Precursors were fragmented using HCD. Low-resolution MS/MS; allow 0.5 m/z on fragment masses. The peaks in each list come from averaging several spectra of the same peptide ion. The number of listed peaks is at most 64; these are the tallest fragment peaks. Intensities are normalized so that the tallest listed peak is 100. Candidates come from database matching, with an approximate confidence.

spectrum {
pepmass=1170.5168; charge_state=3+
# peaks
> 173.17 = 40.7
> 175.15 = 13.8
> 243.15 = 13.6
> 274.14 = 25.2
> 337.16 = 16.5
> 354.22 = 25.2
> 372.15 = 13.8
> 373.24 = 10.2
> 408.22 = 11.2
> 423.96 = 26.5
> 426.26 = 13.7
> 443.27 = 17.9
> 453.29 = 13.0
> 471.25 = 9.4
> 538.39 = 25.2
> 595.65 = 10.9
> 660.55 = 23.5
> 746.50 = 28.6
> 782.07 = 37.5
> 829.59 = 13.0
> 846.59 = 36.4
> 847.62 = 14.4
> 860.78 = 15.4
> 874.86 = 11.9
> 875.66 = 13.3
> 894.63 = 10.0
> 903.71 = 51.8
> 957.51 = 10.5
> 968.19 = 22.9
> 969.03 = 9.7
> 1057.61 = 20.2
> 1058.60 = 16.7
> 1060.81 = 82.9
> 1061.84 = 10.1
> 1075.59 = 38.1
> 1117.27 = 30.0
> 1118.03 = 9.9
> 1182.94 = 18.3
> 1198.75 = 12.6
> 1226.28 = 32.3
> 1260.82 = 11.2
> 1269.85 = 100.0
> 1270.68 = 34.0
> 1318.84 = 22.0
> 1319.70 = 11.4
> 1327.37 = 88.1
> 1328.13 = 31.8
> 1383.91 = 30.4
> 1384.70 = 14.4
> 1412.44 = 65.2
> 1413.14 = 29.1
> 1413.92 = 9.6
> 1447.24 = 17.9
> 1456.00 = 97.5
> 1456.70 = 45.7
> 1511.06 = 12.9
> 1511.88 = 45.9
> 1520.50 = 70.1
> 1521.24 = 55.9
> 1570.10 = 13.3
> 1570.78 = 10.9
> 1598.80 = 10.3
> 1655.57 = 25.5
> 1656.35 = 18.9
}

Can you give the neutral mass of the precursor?
3508.529 Da, i.e. (m/z − 1.00728) × 3.

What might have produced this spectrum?
1) SLGGGVESGIDSSMLGQEGWAGDEDGGDGRTEEVR (99%)

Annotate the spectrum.
y1 at 175.15; y2 at 274.14; y7 at 846.59; y7(2+) at 423.96; y10 at 1075.59; y10(2+) at 538.39; y12(2+) at 660.55; y14(2+) at 746.50; y15(2+) at 782.07; y16(2+) at 874.86; y17(2+) at 903.71; y18(2+) at 968.19; y20(2+) at 1060.81; y21(2+) at 1117.27; y22(2+) at 1182.94; y23(2+) at 1226.28; y24(2+) at 1269.85; y25(2+) at 1327.37; y26(2+) at 1383.91; y27(2+) at 1412.44; y28(2+) at 1456.00; y29(2+) at 1520.50; y30(2+) at 1570.10; y33(2+) at 1655.57; b5 at 372.15; b6 at 471.25; y10-H2O at 1057.61; y17-H2O(2+) at 894.63; y24-H2O(2+) at 1260.82; b5-H2O at 354.22; b6-H2O at 453.29; a2 at 173.17; a6 at 443.27; a10 or y7-NH3 at 829.59; y7 M+1 at 847.62; y10-H2O M+1 at 1058.60

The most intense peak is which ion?
m/z: 1269.85 | Ion: y24(2+) | Description: the last 24 residues (SSMLGQEGWAGDEDGGDGRTEEVR), charge 2+

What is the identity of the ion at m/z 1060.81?
For m/z 1060.81, the assignment is y20(2+): the last 20 residues (GQEGWAGDEDGGDGRTEEVR), charge 2+.

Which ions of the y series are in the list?
y1, y2, y7, y10, y12, y14, y15, y16, y17, y18, y20, y21, y22, y23, y24, y25, y26, y27, y28, y29, y30 and y33.